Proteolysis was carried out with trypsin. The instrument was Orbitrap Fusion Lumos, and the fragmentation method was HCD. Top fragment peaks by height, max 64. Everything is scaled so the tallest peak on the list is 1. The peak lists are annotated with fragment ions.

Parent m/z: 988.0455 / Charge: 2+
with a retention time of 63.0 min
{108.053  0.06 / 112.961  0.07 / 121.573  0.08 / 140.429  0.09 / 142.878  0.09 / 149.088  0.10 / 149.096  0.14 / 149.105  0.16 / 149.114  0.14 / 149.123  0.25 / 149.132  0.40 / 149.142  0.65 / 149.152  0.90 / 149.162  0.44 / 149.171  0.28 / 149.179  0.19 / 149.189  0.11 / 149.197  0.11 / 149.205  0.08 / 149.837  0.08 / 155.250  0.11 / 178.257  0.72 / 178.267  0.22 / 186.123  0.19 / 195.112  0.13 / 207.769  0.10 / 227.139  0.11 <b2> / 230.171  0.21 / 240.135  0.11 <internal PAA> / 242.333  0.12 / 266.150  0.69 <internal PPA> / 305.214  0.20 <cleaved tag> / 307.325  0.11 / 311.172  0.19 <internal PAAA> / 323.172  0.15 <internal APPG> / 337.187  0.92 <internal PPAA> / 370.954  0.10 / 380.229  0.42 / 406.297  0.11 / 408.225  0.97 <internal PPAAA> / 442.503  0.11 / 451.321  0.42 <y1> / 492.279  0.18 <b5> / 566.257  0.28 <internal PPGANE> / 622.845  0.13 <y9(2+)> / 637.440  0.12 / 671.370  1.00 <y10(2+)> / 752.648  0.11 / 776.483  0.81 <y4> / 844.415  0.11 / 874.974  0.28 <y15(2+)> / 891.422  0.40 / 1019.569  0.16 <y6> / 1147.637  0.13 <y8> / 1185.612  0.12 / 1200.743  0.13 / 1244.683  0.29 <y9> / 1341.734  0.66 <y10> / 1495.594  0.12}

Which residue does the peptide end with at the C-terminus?
Lysine (K).

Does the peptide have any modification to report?
Yes, acetylation on the N-terminus and a TMTpro tag on K17.

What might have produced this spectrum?
- [Acetyl]-ALPPAAAPPGANEPLDK[TMTpro]	99%

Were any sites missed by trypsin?
None.

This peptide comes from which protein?
Eukaryotic translation initiation factor 4E type 3 (Eif4e3, Q9DBB5), residues 2 to 18; it is shared, with other genes numbering 1.

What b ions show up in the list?
b2 and b5.

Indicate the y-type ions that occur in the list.
y1, y4, y6, y8, y9, y10 and y15.